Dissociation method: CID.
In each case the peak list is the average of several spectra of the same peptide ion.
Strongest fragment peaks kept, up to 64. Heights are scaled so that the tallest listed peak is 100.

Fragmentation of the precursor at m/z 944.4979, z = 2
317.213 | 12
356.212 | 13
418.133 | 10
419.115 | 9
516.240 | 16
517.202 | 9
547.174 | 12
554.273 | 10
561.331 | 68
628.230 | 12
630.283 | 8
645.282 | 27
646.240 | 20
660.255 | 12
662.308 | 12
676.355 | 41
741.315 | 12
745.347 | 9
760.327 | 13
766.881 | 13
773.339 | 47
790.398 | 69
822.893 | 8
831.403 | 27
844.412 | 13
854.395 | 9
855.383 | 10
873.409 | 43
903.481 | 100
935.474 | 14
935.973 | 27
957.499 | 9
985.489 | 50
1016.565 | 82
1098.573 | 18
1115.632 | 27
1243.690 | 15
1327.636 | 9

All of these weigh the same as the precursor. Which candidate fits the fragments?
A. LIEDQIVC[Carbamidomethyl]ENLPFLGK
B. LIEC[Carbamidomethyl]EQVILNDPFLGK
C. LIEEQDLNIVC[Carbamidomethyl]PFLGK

It is B, LIEC[Carbamidomethyl]EQVILNDPFLGK. For the b and y ions, the match counts are 6 for A, 17 for B and 6 for C.

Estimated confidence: 0.99
Labelled peaks:
- 317.213: y3
- 356.212: b3
- 418.133: internal C[Carbamidomethyl]EQ
- 419.115: internal EC[Carbamidomethyl]E
- 516.240: b4
- 517.202: internal C[Carbamidomethyl]EQV
- 547.174: internal EC[Carbamidomethyl]EQ
- 561.331: y5
- 645.282: b5
- 676.355: y6
- 745.347: a6
- 766.881: y13^2
- 773.339: b6
- 790.398: y7
- 822.893: y14-NH3^2
- 831.403: y14^2
- 854.395: b7-H2O
- 855.383: b7-NH3
- 903.481: y8
- 935.474: parent-H2O^2
- 935.973: parent-NH3^2
- 957.499: a8
- 985.489: b8
- 1016.565: y9
- 1098.573: b9
- 1115.632: y10
- 1243.690: y11
- 1327.636: b11